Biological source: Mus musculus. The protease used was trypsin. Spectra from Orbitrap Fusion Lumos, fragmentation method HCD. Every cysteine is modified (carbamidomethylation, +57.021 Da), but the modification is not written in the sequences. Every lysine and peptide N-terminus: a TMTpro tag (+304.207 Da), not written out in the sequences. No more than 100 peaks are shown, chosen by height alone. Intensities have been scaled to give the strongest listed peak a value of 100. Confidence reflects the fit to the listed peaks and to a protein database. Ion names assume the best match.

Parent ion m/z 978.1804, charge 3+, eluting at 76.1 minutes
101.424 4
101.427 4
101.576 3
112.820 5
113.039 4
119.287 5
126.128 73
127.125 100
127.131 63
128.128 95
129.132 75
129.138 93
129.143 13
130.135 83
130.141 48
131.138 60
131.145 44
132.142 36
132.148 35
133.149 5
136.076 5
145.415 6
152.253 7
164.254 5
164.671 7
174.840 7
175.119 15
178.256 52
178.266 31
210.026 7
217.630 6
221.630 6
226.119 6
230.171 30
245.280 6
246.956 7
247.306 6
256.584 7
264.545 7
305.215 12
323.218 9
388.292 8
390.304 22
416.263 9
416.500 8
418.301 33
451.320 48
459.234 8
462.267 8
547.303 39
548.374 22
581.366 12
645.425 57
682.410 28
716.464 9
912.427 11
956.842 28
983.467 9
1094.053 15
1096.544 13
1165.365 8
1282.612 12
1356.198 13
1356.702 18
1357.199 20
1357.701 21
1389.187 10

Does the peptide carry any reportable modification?
Yes - oxidation on M5.

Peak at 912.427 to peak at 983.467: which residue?
gap=71.040; residue=alanine (A); residue mass=71.037

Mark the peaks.
y1 (175.119), y3 (416.263), y4 (547.303), y7 (912.427), y8 (983.467), y9 (1096.544), y11 (1282.612), b1 (418.301), b2 (581.366), b3 (682.410), a1 (390.304), parent-CH4SO+++ (956.842), Imm-Y (136.076), tag ion (305.215), reporter (126.128), reporter (127.125), reporter (127.131), reporter (128.128), reporter (129.132), reporter (129.138), reporter (129.143), reporter (130.135), reporter (130.141), reporter (131.138), reporter (131.145), reporter (132.142), reporter (132.148), reporter (133.149)

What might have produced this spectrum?
IYTPM[Oxidation]EYKGELASYDMQLR
Estimated confidence: very high

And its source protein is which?
Isocitrate dehydrogenase [NAD] subunit, mitochondrial (Idh3b, Q91VA7), residues 114 to 132.

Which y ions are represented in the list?
y1, y3, y4, y7, y8, y9 and y11.

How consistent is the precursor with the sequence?
The theoretical m/z is 978.1742, which gives an error of +6.3 ppm.

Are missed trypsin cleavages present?
1, after K8.